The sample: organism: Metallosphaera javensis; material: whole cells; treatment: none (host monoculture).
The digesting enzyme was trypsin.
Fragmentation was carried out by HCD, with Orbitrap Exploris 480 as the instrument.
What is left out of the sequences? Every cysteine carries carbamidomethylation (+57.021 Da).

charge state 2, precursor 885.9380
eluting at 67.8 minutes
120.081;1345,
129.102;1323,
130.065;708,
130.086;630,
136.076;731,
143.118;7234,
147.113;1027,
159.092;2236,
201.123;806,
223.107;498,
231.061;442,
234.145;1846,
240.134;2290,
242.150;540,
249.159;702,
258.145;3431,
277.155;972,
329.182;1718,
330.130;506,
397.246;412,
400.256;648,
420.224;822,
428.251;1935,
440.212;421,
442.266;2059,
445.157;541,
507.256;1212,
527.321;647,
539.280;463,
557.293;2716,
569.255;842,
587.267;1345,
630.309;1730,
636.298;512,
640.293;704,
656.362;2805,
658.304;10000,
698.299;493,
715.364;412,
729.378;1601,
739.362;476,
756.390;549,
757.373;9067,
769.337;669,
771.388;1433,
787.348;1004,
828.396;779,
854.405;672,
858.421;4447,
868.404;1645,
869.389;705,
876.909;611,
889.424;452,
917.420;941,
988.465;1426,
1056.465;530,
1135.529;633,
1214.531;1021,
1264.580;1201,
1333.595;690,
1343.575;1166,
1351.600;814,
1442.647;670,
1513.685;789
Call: IYVMFEVAEQEDLGK
Match probability: 90%
Close rivals: none close
Precursor error: +3.9 ppm
Matched intensity: 9%
Backbone bonds with an ion: 4 of 14
Neutral mass: 1769.861 Da
Fragment ions:
120.081;1345 "F immonium",
129.102;1323 "y1-18",
130.065;708 "n/a",
130.086;630 "y1-17",
136.076;731 "Y immonium",
143.118;7234 "n/a",
147.113;1027 "y1",
159.092;2236 "n/a",
201.123;806 "n/a",
223.107;498 "n/a",
231.061;442 "n/a",
234.145;1846 "n/a",
240.134;2290 "n/a",
242.150;540 "n/a",
249.159;702 "a2",
258.145;3431 "n/a",
277.155;972 "b2",
329.182;1718 "n/a",
330.130;506 "n/a",
397.246;412 "n/a",
400.256;648 "n/a",
420.224;822 "n/a",
428.251;1935 "n/a",
440.212;421 "n/a",
442.266;2059 "n/a",
445.157;541 "n/a",
507.256;1212 "b4",
527.321;647 "n/a",
539.280;463 "n/a",
557.293;2716 "n/a",
569.255;842 "n/a",
587.267;1345 "n/a",
630.309;1730 "n/a",
636.298;512 "n/a",
640.293;704 "n/a",
656.362;2805 "n/a",
658.304;10000 "n/a",
698.299;493 "n/a",
715.364;412 "n/a",
729.378;1601 "n/a",
739.362;476 "y13-17^2+",
756.390;549 "n/a",
757.373;9067 "n/a",
769.337;669 "n/a",
771.388;1433 "n/a",
787.348;1004 "n/a",
828.396;779 "n/a",
854.405;672 "n/a",
858.421;4447 "n/a",
868.404;1645 "n/a",
869.389;705 "n/a",
876.909;611 "n/a",
889.424;452 "y8",
917.420;941 "n/a",
988.465;1426 "n/a",
1056.465;530 "n/a",
1135.529;633 "n/a",
1214.531;1021 "n/a",
1264.580;1201 "n/a",
1333.595;690 "n/a",
1343.575;1166 "n/a",
1351.600;814 "n/a",
1442.647;670 "n/a",
1513.685;789 "n/a"